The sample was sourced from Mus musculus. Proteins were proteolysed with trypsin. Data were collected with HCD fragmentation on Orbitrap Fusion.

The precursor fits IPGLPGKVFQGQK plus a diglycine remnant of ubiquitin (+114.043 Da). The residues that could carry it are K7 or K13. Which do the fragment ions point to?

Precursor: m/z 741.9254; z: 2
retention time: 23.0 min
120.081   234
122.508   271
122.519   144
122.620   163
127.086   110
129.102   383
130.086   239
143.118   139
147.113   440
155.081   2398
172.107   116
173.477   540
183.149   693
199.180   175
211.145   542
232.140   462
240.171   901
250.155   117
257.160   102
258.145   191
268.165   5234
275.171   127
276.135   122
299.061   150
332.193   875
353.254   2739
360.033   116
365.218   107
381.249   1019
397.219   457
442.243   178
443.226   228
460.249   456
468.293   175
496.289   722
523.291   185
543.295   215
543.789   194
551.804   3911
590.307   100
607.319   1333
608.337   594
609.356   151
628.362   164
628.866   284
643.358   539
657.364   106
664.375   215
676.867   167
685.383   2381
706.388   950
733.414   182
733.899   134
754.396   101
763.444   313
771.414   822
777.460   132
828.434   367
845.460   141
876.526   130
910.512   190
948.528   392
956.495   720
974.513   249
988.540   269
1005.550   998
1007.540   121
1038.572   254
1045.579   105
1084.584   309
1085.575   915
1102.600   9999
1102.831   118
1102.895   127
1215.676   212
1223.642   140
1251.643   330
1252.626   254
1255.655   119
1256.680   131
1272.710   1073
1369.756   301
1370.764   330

With the modification at K7, the peptide reads IPGLPGK(gg)VFQGQK. K7 fits y3 at 332.193, y5 at 607.319 and y6 at 706.388; the alternative, K13, fails to.

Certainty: 99%
Peaks accounted for: imm. F at 120.081, internal-PG-CO at 127.086, y1-H2O at 129.102, y1-NH3 at 130.086, y1 at 147.113, internal-PG at 155.081, a2 at 183.149, b2 at 211.145, a3 at 240.171, b3-H2O at 250.155, y2-H2O at 257.160, y2-NH3 at 258.145, b3 at 268.165, y2 at 275.171, internal-FQ at 276.135, y3 at 332.193, a4 at 353.254, internal-PGLP at 365.218, b4 at 381.249, internal-PGK(gg) at 397.219, y4-H2O at 442.243, y4-NH3 at 443.226, y4 at 460.249, internal-PGK(gg)V at 496.289, y9-NH3++ at 543.295, y9++ at 551.804, y5 at 607.319, internal-PGK(gg)VF at 643.358, internal-PGLPGK(gg) at 664.375, y12-NH3++ at 676.867, y12++ at 685.383, y6 at 706.388, parent-NH3++ at 733.414, internal-PGK(gg)VFQ at 771.414, b7 at 777.460, b8 at 876.526, y7 at 948.528, y8 at 1005.550, y9-NH3 at 1085.575, y9 at 1102.600, y10 at 1215.676, y11 at 1272.710, y12 at 1369.756, y12 isotope at 1370.764